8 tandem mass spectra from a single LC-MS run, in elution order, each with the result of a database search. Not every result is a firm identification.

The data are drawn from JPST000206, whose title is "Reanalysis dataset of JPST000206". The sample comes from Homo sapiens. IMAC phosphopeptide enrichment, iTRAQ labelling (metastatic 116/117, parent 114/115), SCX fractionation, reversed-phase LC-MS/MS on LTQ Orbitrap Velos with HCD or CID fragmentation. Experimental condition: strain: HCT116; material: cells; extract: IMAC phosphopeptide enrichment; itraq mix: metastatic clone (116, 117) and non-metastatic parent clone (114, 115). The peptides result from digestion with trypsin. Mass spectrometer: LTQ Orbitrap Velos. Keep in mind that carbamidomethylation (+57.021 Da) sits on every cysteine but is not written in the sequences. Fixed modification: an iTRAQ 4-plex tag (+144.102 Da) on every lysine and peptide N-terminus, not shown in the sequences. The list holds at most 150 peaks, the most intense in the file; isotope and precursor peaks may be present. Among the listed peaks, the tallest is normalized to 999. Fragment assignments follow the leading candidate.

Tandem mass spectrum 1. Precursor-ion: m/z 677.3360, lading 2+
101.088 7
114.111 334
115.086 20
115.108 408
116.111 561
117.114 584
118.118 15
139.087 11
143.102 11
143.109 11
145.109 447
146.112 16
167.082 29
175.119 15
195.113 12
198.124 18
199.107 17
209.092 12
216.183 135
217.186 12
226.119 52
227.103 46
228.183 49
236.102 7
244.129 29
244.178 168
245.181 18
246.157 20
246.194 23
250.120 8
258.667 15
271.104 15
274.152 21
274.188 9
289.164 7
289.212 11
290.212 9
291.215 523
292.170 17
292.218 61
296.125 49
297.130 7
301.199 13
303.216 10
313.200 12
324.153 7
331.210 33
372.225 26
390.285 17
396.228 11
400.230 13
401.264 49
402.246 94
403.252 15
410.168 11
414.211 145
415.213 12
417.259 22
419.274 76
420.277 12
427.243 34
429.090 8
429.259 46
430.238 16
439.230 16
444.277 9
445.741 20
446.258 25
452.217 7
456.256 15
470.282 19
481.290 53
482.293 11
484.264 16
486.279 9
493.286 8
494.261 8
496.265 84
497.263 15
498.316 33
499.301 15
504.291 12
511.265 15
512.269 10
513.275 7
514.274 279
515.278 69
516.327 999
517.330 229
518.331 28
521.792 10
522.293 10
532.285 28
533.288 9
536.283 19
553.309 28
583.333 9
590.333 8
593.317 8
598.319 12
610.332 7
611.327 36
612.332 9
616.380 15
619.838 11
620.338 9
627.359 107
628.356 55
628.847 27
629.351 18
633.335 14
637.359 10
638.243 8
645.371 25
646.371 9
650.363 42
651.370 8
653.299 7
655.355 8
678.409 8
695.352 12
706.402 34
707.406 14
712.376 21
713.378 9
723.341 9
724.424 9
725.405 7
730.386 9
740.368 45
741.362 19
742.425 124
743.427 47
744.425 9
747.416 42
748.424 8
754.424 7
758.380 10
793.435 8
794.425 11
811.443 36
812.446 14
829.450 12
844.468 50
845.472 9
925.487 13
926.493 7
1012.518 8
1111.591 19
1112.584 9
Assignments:
291.22: y1
419.27: y2
516.33: y3
645.37: y4
742.43: y5
244.18: b1
331.21: b2
274.19: y1-NH3
401.26: y2-H2O
402.25: y2-NH3
498.32: y3-H2O
499.30: y3-NH3
627.36: y4-H2O
811.44: y6-H3PO4
925.49: y7-H3PO4
1012.52: y8-H3PO4
313.20: b2-H2O
427.24: b3-H2O
514.27: b4-H3PO4
611.33: b5-H3PO4
740.37: b6-H3PO4
216.18: a1
303.22: a2
417.26: a3
198.12: internal-PQ-CO
199.11: internal-PE-CO
209.09: internal-PE-H2O
226.12: internal-PQ
227.10: internal-PE
324.15: internal-PEP
452.22: internal-PEPQ
145.11: intact tag
114.11: tag reporter
115.11: tag reporter
116.11: tag reporter
117.11: tag reporter
118.12: tag reporter 13C
146.11: intact tag 13C
217.19: a1 13C
245.18: b1 13C
292.22: y1 13C
403.25: y2-NH3 13C
420.28: y2 13C
515.28: b4-H3PO4 13C
517.33: y3 13C
518.33: y3 13C2
612.33: b5-H3PO4 13C
646.37: y4 13C
743.43: y5 13C
744.43: y5 13C2
812.45: y6-H3PO4 13C
926.49: y7-H3PO4 13C
Top candidate: VSNS(+79.97)PEPQK (good, 95%); VS(+79.97)NSPEPQK (speculative, 5%)
Bonds covered: 7 of 8; From protein: C-Jun-amino-terminal kinase-interacting protein 4 (SPAG9, O60271); Position in protein: 248-256

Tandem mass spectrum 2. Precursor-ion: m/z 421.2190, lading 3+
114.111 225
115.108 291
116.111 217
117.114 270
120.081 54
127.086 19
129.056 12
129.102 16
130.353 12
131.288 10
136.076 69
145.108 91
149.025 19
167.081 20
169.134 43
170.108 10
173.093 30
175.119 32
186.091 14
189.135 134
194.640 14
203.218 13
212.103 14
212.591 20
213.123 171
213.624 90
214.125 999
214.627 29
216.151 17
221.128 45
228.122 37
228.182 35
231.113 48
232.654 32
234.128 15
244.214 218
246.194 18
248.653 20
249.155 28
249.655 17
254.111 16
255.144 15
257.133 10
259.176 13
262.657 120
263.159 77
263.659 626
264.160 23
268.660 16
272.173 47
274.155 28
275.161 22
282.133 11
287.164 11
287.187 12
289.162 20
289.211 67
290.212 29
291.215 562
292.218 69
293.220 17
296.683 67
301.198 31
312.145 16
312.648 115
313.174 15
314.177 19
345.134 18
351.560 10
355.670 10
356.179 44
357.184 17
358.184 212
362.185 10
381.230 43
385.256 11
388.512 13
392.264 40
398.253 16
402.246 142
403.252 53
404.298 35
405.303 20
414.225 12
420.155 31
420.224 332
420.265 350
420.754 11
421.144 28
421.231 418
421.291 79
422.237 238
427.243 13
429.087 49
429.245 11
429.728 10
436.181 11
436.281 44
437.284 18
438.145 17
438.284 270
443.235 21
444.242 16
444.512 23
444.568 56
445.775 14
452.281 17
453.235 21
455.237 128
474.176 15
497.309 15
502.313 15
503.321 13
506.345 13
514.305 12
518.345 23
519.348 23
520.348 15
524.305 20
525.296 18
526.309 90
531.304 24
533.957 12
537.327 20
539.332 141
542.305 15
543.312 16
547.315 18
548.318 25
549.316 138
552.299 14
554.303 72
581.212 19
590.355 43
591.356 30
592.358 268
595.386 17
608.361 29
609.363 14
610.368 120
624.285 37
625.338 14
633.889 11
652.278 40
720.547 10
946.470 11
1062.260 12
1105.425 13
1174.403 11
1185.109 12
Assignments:
291.22: y1
438.28: y2
539.33: y3
610.37: y4
289.16: b2
652.28: b5
592.36: y4-H2O
296.68: y4-H2O^2+
358.18: b3-H3PO4
455.24: b4-H3PO4
554.30: b5-H3PO4
625.34: b6-H3PO4
624.29: a5
120.08: Imm-F
145.11: intact tag
114.11: tag reporter
115.11: tag reporter
116.11: tag reporter
117.11: tag reporter
292.22: y1 13C
293.22: y1 13C2
Top candidate: SGS(+79.97)PVATFK (firm, 98%)
Bonds covered: 5 of 8; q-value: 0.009; From protein: Glutamate-rich WD repeat-containing protein 1 (GRWD1, Q9BQ67); Position in protein: 342-350

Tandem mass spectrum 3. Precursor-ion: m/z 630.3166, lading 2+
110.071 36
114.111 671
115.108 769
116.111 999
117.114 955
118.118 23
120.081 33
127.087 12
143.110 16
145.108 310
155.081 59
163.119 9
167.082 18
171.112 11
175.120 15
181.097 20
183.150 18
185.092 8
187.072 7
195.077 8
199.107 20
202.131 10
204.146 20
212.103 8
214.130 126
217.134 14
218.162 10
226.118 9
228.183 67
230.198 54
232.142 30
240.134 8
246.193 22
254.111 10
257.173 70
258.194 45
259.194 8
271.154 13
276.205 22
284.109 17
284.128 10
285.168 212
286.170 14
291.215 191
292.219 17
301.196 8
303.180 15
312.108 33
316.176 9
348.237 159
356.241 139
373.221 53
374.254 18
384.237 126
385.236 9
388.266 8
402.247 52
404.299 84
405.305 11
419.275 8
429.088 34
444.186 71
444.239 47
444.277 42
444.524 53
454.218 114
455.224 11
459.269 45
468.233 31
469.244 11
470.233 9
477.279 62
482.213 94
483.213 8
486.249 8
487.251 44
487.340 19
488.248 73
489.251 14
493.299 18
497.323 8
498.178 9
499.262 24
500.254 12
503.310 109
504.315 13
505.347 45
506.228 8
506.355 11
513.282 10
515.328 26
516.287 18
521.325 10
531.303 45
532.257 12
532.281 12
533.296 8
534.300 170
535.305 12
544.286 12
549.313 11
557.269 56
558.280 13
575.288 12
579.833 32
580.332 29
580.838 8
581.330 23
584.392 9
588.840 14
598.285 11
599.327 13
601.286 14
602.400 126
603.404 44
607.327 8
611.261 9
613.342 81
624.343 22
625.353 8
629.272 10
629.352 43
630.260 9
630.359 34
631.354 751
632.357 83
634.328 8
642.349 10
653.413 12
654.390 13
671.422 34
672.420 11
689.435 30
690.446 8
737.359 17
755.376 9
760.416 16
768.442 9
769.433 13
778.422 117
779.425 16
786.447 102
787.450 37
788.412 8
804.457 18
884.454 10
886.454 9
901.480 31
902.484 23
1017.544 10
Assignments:
291.22: y1
348.24: y2
477.28: y3
534.30: y4
316.18: y5^2+
778.42: y6
312.11: b1
482.21: b3
459.27: y3-H2O
516.29: y4-H2O
613.34: y5-H2O
760.42: y6-H2O
285.17: b2-H3PO4
384.24: b3-H3PO4
531.30: b4-H3PO4
454.22: a3
120.08: Imm-F
145.11: intact tag
114.11: tag reporter
115.11: tag reporter
116.11: tag reporter
117.11: tag reporter
118.12: tag reporter 13C
286.17: b2-H3PO4 13C
292.22: y1 13C
455.22: a3 13C
483.21: b3 13C
535.31: y4 13C
779.43: y6 13C
Top candidate: S(+79.97)AVFPGEGK (firm, 99%)
Bonds covered: 7 of 8; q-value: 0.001; From protein: Pleckstrin homology domain-containing family A member 6 (PLEKHA6, Q9Y2H5); Position in protein: 808-816

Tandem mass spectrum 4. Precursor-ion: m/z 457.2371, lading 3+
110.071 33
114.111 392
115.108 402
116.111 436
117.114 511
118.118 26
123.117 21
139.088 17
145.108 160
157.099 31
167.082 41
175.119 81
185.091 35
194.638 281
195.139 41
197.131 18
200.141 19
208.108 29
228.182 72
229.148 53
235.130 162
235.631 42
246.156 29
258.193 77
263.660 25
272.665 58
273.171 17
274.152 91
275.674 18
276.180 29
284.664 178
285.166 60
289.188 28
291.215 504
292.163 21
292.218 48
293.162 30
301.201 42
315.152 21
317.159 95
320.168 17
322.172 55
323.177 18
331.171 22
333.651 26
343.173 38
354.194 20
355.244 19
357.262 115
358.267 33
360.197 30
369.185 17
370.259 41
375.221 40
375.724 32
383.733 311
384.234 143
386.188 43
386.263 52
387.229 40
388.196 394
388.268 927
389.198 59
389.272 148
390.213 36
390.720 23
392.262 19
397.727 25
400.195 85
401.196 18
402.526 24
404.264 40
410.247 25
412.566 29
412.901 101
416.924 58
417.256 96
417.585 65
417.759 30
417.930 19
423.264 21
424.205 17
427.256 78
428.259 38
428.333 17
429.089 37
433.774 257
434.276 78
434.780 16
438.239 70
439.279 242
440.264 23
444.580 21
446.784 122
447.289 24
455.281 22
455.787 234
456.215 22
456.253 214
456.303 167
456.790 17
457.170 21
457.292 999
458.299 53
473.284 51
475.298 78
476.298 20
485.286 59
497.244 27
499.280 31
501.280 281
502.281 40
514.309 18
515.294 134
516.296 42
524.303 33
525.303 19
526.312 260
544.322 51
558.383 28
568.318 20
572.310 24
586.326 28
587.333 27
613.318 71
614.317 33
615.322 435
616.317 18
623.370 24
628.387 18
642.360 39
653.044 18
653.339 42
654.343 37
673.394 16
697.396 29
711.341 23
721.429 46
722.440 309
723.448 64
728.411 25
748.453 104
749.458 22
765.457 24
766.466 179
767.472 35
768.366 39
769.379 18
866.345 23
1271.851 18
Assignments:
291.22: y1
388.27: y2
194.64: y2^2+
317.16: b2
388.20: b3
501.28: b4
615.32: b5
728.41: b6
370.26: y2-H2O
229.15: y3-H3PO4^2+
544.32: y4-H3PO4
272.67: y4-H3PO4^2+
360.20: a3
473.28: a4
145.11: intact tag
114.11: tag reporter
115.11: tag reporter
116.11: tag reporter
117.11: tag reporter
118.12: tag reporter 13C
195.14: y2^2+ 13C
292.22: y1 13C
389.20: b3 13C
389.27: y2 13C
502.28: b4 13C
Top candidate: GDALNLSS(+79.97)PK (tentative, 60%); GDALNLS(+79.97)SPK (tentative, 40%)

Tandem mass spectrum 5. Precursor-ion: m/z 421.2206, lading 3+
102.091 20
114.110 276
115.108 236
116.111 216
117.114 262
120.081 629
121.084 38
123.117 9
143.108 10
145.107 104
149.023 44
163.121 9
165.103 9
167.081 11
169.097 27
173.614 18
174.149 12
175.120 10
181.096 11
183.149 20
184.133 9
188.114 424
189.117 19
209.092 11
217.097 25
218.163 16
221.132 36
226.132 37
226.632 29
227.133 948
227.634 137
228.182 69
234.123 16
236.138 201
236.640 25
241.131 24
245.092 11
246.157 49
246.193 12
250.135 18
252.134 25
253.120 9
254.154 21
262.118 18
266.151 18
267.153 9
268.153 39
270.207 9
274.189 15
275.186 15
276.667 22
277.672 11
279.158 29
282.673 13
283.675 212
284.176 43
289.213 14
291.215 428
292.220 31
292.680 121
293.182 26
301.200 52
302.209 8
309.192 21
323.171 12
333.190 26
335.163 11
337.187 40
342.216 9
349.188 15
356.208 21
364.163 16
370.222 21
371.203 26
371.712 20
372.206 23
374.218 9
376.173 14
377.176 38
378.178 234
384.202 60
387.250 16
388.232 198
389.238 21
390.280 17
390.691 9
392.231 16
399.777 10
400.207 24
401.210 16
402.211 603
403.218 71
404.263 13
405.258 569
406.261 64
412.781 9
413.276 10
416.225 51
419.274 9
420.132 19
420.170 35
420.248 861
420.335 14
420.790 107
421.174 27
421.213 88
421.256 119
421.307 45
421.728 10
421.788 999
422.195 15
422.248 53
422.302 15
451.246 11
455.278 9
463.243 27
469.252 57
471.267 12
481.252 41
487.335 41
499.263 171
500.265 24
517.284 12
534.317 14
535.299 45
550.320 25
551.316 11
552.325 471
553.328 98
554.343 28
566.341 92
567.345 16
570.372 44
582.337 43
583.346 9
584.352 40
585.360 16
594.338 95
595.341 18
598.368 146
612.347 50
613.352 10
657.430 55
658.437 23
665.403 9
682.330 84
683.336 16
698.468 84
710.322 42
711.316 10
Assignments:
291.22: y1
405.26: y2
552.33: y3
276.67: y3^2+
246.16: b1
333.19: b2
710.32: b5
274.19: y1-NH3
387.25: y2-H2O
388.23: y2-NH3
534.32: y3-H2O
535.30: y3-NH3
268.15: y3-NH3^2+
402.21: b3-H3PO4
499.26: b4-H3PO4
612.35: b5-H3PO4
218.16: a1
682.33: a5
234.12: internal-FN-CO
262.12: internal-FN
120.08: Imm-F
114.11: tag reporter
115.11: tag reporter
116.11: tag reporter
117.11: tag reporter
121.08: Imm-F 13C
292.22: y1 13C
389.24: y2-NH3 13C
403.22: b3-H3PO4 13C
406.26: y2 13C
500.27: b4-H3PO4 13C
553.33: y3 13C
613.35: b5-H3PO4 13C
683.34: a5 13C
Top candidate: TSS(+79.97)PLFNK (firm, 98%)
Bonds covered: 5 of 7; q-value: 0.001; From protein: Uncharacterized protein KIAA1671 (KIAA1671, Q9BY89); Position in protein: 126-133

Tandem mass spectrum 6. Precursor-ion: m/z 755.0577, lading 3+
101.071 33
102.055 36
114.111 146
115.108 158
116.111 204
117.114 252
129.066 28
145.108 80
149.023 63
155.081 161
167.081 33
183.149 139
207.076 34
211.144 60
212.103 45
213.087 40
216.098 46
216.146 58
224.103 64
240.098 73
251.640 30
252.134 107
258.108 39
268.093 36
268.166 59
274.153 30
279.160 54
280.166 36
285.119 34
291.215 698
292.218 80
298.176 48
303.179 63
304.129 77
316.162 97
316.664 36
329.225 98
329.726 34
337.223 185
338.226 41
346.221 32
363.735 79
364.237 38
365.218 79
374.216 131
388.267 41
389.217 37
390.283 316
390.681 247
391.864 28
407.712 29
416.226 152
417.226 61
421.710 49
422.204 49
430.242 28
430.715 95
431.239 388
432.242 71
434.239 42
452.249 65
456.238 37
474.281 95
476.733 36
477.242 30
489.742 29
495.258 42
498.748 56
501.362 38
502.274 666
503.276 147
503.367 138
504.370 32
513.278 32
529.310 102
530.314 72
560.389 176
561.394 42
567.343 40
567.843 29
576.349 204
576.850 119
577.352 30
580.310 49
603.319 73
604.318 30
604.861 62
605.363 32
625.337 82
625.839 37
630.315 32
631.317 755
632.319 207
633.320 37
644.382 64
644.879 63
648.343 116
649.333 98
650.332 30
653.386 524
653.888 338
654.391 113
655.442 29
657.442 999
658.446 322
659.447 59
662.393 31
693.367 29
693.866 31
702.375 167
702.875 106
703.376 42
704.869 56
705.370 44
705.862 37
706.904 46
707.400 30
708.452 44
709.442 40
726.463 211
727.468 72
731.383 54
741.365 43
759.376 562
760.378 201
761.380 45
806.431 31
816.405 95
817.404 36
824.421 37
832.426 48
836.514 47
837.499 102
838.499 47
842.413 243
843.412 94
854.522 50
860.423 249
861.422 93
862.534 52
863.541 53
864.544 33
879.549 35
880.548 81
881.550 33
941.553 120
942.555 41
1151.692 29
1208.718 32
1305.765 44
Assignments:
291.22: y1
390.28: y2
503.37: y3
560.39: y4
657.44: y5
329.23: y5^2+
625.34: y10^2+
702.38: y12^2+
216.15: b1
303.18: b2
374.22: b3
431.24: b4
502.27: b5
631.32: b6
759.38: b7
860.42: b8
726.46: y6-H3PO4
806.43: y6-H2O
363.74: y6-H3PO4^2+
854.52: y7-H3PO4
941.55: y8-H3PO4
1151.69: y10-H3PO4
576.35: y10-H3PO4^2+
1208.72: y11-H3PO4
604.86: y11-H3PO4^2+
1305.77: y12-H3PO4
653.39: y12-H3PO4^2+
693.37: y12-H2O^2+
693.87: y12-NH3^2+
741.37: b7-H2O
842.41: b8-H2O
346.22: a3
474.28: a5
603.32: a6
731.38: a7
832.43: a8
129.07: internal-AG
155.08: internal-PG
183.15: internal-PL-CO
211.14: internal-PL
216.10: internal-SQ
240.10: internal-EQ-H2O
252.13: internal-PGP
258.11: internal-EQ
268.17: internal-GPL
280.17: internal-PLS-H2O
298.18: internal-PLS
365.22: internal-PGPL
452.25: internal-PGPLS
580.31: internal-PGPLSQ
101.07: Imm-Q
102.06: Imm-E
145.11: intact tag
114.11: tag reporter
115.11: tag reporter
116.11: tag reporter
117.11: tag reporter
292.22: y1 13C
329.73: y5^2+ 13C
364.24: y6-H3PO4^2+ 13C
432.24: b4 13C
503.28: b5 13C
504.37: y3 13C
561.39: y4 13C
576.85: y10-H3PO4^2+ 13C
577.35: y10-H3PO4^2+ 13C2
604.32: a6 13C
605.36: y11-H3PO4^2+ 13C
625.84: y10^2+ 13C
632.32: b6 13C
633.32: b6 13C2
653.89: y12-H3PO4^2+ 13C
654.39: y12-H3PO4^2+ 13C2
658.45: y5 13C
659.45: y5 13C2
702.88: y12^2+ 13C
703.38: y12^2+ 13C2
727.47: y6-H3PO4 13C
760.38: b7 13C
761.38: b7 13C2
843.41: b8-H2O 13C
861.42: b8 13C
942.56: y8-H3PO4 13C
Top candidate: ASAGAEQTPGPLSQS(+79.97)PGLVK (firm, 99%)
Bonds covered: 14 of 19; From protein: Histone-lysine N-methyltransferase, H3 lysine-36 specific (NSD1, Q96L73); Position in protein: 2559-2578

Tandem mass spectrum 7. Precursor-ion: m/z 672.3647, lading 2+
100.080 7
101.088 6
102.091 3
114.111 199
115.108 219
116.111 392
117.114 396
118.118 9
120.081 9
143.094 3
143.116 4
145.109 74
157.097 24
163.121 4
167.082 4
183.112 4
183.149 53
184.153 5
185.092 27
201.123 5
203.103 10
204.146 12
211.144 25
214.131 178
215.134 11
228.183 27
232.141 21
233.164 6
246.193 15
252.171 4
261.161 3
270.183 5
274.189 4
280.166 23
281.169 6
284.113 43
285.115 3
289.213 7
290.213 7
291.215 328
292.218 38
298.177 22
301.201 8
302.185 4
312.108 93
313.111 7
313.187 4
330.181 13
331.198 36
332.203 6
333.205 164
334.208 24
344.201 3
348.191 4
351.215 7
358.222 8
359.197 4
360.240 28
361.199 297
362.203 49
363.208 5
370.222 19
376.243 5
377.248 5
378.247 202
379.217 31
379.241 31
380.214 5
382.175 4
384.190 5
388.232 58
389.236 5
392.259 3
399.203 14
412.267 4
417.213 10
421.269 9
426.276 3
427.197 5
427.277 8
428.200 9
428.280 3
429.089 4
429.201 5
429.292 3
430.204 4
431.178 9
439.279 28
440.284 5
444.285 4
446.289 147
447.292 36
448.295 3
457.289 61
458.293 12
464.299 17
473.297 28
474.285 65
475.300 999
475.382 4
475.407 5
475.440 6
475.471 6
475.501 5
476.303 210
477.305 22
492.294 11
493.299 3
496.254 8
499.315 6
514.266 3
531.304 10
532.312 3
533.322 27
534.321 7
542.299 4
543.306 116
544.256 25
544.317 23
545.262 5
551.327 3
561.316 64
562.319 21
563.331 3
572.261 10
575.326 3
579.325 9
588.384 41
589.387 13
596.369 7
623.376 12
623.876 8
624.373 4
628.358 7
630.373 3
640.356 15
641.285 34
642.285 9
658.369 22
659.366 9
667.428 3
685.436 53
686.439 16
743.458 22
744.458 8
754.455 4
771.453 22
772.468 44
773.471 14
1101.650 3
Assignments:
291.22: y1
378.25: y2
475.30: y3
588.38: y4
685.44: y5
772.47: y6
312.11: b1
572.26: b3
274.19: y1-NH3
360.24: y2-H2O
457.29: y3-H2O
667.43: y5-H2O
754.46: y6-H2O
361.20: b2-H3PO4
474.29: b3-H3PO4
561.32: b4-H3PO4
641.29: b4-H2O
658.37: b5-H3PO4
771.45: b6-H3PO4
284.11: a1
431.18: a2
623.38: precursor-H3PO4^2+
157.10: internal-SP-CO
167.08: internal-SP-H2O
183.11: internal-IS-H2O
183.15: internal-PI-CO
185.09: internal-SP
201.12: internal-IS
211.14: internal-PI
233.16: internal-FI-CO
261.16: internal-FI
280.17: internal-ISP-H2O
298.18: internal-ISP
330.18: internal-FIS-H2O
348.19: internal-FIS
120.08: Imm-F
145.11: intact tag
114.11: tag reporter
115.11: tag reporter
116.11: tag reporter
117.11: tag reporter
118.12: tag reporter 13C
184.15: internal-PI-CO 13C
281.17: internal-ISP-H2O 13C
285.12: a1 13C
292.22: y1 13C
313.11: b1 13C
362.20: b2-H3PO4 13C
363.21: b2-H3PO4 13C2
458.29: y3-H2O 13C
562.32: b4-H3PO4 13C
589.39: y4 13C
623.88: precursor-H3PO4^2+ 13C
624.37: precursor-H3PO4^2+ 13C2
642.29: b4-H2O 13C
659.37: b5-H3PO4 13C
686.44: y5 13C
773.47: y6 13C
Top candidate: S(+79.97)FISPIPSK (firm, 98%)
Bonds covered: 7 of 8; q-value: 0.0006; From protein: Transcription factor 20 (TCF20, Q9UGU0); Position in protein: 1259-1267

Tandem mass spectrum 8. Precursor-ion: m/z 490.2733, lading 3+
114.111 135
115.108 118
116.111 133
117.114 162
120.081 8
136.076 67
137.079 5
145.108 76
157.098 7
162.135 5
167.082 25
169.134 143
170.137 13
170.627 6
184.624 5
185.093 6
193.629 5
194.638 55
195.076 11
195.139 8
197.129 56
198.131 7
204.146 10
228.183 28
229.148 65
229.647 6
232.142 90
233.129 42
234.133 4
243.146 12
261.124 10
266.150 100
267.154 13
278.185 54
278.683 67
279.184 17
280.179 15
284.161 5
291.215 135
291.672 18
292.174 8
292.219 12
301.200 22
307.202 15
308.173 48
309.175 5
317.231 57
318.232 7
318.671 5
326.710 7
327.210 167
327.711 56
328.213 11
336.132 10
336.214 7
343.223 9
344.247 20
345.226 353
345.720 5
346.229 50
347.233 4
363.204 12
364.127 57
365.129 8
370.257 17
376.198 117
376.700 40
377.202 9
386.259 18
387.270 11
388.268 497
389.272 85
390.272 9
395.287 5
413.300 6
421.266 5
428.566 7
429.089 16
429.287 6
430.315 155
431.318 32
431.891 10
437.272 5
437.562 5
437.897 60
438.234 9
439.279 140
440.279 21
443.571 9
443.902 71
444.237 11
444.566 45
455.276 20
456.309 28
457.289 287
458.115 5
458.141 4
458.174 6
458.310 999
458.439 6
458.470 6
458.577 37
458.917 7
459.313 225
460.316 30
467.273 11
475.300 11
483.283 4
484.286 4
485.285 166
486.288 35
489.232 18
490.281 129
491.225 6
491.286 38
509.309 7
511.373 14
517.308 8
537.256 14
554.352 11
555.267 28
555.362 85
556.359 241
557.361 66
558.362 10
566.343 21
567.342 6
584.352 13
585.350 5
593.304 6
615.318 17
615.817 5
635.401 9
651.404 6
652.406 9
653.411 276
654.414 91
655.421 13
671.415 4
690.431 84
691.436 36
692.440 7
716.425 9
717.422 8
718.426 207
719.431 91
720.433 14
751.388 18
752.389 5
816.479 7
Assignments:
291.22: y1
388.27: y2
194.64: y2^2+
555.27: y3
751.39: y5
376.20: y5^2+
232.14: b1
345.23: b2
458.31: b3
555.36: b4
718.43: b5
370.26: y2-H2O
457.29: y3-H3PO4
537.26: y3-H2O
229.15: y3-H3PO4^2+
556.36: y4-H3PO4
278.68: y4-H3PO4^2+
653.41: y5-H3PO4
816.48: y6-H3PO4
204.15: a1
317.23: a2
430.32: a3
690.43: a5
169.13: internal-PV-CO
197.13: internal-PV
233.13: internal-PY-CO
261.12: internal-PY
364.13: internal-PVS(+79.97)
136.08: Imm-Y
145.11: intact tag
114.11: tag reporter
115.11: tag reporter
116.11: tag reporter
117.11: tag reporter
137.08: Imm-Y 13C
170.14: internal-PV-CO 13C
195.14: y2^2+ 13C
198.13: internal-PV 13C
234.13: internal-PY-CO 13C
279.18: y4-H3PO4^2+ 13C
292.22: y1 13C
318.23: a2 13C
346.23: b2 13C
347.23: b2 13C2
365.13: internal-PVS(+79.97) 13C
376.70: y5^2+ 13C
377.20: y5^2+ 13C2
389.27: y2 13C
390.27: y2 13C2
431.32: a3 13C
557.36: y4-H3PO4 13C
558.36: y4-H3PO4 13C2
654.41: y5-H3PO4 13C
655.42: y5-H3PO4 13C2
691.44: a5 13C
692.44: a5 13C2
719.43: b5 13C
720.43: b5 13C2
752.39: y5 13C
Top candidate: SILPYPVS(+79.97)PK (firm, 99%)
Bonds covered: 8 of 9; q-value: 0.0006; From protein: MAX gene-associated protein (MGA, Q8IWI9); Position in protein: 917-926